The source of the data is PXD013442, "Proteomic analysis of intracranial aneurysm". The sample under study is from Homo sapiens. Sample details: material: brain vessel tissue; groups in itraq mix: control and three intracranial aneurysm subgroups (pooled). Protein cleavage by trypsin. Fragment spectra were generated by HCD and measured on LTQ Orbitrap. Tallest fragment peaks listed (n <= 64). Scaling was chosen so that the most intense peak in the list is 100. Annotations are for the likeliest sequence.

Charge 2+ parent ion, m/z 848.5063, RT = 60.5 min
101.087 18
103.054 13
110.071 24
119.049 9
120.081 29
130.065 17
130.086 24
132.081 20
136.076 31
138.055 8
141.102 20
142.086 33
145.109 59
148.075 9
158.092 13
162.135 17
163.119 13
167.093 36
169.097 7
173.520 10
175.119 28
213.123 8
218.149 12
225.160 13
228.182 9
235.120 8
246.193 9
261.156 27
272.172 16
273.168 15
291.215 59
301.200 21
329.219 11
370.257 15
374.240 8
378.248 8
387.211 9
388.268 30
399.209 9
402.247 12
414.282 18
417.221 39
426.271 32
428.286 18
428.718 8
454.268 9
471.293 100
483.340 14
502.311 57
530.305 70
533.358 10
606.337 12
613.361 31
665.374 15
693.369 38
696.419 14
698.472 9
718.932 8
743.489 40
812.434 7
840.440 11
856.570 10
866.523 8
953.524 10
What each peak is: 291.215 is y1, 743.489 is y4, 856.570 is y5, 273.168 is b1, 417.221 is b3, 530.305 is b4, 693.369 is b5, 840.440 is b6, 953.524 is b7, 483.340 is y3-H2O, 399.209 is b3-H2O, 502.311 is a4, 665.374 is a5, 120.081 is Imm-F, 136.076 is Imm-Y, 145.109 is intact tag
Assignment: (itraq4)-QSGLYFIK(glut)PLK(itraq4) (high, 90%)
Modifications: an iTRAQ 4-plex tag on the N-terminus, glutarylation on K8 and an iTRAQ 4-plex tag on K11
Chemical formula: C76[13C]6H130N16[15N]2O20
Cleavages seen: 7 of 10
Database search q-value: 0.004
Protein match: Fibrinogen gamma chain (FGG, P02679)
Protein's organism: Homo sapiens